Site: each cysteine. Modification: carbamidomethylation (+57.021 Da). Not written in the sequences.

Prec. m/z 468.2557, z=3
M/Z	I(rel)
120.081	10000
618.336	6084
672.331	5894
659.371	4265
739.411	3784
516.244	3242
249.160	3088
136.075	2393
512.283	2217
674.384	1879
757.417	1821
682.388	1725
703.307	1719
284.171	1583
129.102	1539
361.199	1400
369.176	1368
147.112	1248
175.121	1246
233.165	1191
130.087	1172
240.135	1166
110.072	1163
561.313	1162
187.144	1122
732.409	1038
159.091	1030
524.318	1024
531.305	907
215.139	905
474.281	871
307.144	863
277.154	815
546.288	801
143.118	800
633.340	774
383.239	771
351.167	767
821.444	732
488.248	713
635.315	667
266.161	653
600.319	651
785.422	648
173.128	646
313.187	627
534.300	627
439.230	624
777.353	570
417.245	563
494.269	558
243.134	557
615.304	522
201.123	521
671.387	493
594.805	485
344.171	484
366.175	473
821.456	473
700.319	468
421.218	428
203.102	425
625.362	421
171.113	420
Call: TIRDEGIGSLWR
How sure: near certain
Formula: C61H99N19O19
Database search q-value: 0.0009
Order not shown by the fragments: T1-I2, R3-E5
Peak identities: {"imm(W)": 159.09, "y1": 175.12, "a2": 187.14, "b2": 215.14, "y2-NH3": 344.17, "y2": 361.20, "y3": 474.28, "y4": 561.31, "y10++": 594.81, "y5-H2O": 600.32, "b5": 615.30, "y5": 618.34, "b6": 672.33, "a7": 757.42, "b7": 785.42}

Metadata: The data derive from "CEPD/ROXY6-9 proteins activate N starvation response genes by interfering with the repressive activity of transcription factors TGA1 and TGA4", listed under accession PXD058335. The sample originates from Arabidopsis thaliana. Peptides were generated by digestion with trypsin. Spectra were acquired on Q Exactive HF. Fragment m/z values are singly charged equivalents where a charge could be assigned, and as recorded otherwise.